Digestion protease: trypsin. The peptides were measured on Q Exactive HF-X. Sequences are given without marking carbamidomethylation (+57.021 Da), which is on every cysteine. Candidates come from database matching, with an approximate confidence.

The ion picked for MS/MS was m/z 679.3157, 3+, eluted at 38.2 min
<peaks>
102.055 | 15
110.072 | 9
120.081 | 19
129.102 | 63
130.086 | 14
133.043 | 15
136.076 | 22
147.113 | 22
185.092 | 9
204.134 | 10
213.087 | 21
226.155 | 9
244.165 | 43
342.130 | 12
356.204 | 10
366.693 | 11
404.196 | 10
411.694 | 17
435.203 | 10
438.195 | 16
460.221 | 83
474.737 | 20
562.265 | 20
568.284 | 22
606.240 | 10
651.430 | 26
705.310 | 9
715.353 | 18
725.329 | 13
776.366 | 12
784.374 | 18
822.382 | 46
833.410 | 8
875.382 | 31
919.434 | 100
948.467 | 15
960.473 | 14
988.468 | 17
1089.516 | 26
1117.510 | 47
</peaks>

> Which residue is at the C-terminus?
K, lysine.

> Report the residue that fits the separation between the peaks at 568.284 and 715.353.
The match is phenylalanine (F): gap 147.069, residue mass 147.068.

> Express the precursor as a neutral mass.
Neutral mass: 2034.925 Da; formula: (m/z − 1.00728) × 3.

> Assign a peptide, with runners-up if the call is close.
AQRPDFCLEPPYTGPCK (0.95)

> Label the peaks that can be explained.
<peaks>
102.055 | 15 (imm E)
110.072 | 9 (none)
120.081 | 19 (imm F)
129.102 | 63 (y1-H2O)
130.086 | 14 (y1-NH3)
133.043 | 15 (imm C(cam))
136.076 | 22 (imm Y)
147.113 | 22 (y1)
185.092 | 9 (int(PD-CO))
204.134 | 10 (none)
213.087 | 21 (int(PD))
226.155 | 9 (none)
244.165 | 43 (none)
342.130 | 12 (none)
356.204 | 10 (b3)
366.693 | 11 (none)
404.196 | 10 (y3)
411.694 | 17 (y7^2+)
435.203 | 10 (none)
438.195 | 16 (b7^2+)
460.221 | 83 (y8^2+)
474.737 | 20 (none)
562.265 | 20 (y5)
568.284 | 22 (b5)
606.240 | 10 (none)
651.430 | 26 (none)
705.310 | 9 (none)
715.353 | 18 (b6)
725.329 | 13 (y6)
776.366 | 12 (none)
784.374 | 18 (none)
822.382 | 46 (y7)
833.410 | 8 (none)
875.382 | 31 (b7)
919.434 | 100 (y8)
948.467 | 15 (none)
960.473 | 14 (a8)
988.468 | 17 (b8)
1089.516 | 26 (a9)
1117.510 | 47 (b9)
</peaks>

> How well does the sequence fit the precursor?
From the calculated m/z, 679.3170, an error of -1.9 ppm follows.

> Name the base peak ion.
m/z 919.434 is assigned as y8, that is, the last 8 residues (PPYTGPCK), charge 1+.

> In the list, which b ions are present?
b3, b5, b6, b7, b8 and b9.